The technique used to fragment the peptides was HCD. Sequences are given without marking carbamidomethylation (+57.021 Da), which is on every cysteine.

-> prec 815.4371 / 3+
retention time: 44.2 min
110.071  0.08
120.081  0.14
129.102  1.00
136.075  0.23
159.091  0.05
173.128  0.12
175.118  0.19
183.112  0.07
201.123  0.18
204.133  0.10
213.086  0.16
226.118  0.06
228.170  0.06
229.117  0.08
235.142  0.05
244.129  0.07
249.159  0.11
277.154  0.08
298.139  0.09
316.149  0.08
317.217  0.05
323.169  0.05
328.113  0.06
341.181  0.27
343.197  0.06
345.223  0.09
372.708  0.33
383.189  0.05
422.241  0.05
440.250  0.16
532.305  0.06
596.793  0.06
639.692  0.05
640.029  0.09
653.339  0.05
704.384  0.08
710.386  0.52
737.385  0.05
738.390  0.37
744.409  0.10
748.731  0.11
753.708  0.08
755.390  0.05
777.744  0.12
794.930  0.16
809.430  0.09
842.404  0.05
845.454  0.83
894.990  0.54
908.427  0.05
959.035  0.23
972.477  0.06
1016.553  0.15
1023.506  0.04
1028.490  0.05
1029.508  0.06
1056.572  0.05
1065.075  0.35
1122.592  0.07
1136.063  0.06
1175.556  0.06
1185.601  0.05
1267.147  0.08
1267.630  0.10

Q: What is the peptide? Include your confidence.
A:
1. LSDPDKVTIGLLFWDGRGEGLR [confident, 99%]

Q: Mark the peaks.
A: 120.081 immonium F, 159.091 immonium W, 173.128 a2, 175.118 y1, 183.112 b2-H2O, 201.123 b2, 213.086 internal-DP, 228.170 internal-KV, 244.129 internal-DK, 298.139 b3-H2O, 316.149 b3, 328.113 internal-DPD, 341.181 internal-PDK, 343.197 internal-DKV, 345.223 y3, 372.708 y7²⁺, 440.250 internal-PDKV, 596.793 y10²⁺, 653.339 y11²⁺, 710.386 y19³⁺, 737.385 b7-H2O, 738.390 y13²⁺, 744.409 y7, 748.731 y20³⁺, 755.390 b7, 777.744 y21³⁺, 794.930 y14²⁺, 809.430 prec-H2O³⁺, 842.404 y8-NH3, 845.454 y15²⁺, 894.990 y16²⁺, 959.035 y17²⁺, 1016.553 y18²⁺, 1028.490 y9-NH3, 1056.572 y19-NH3²⁺, 1065.075 y19²⁺, 1122.592 y20²⁺, 1175.556 y10-NH3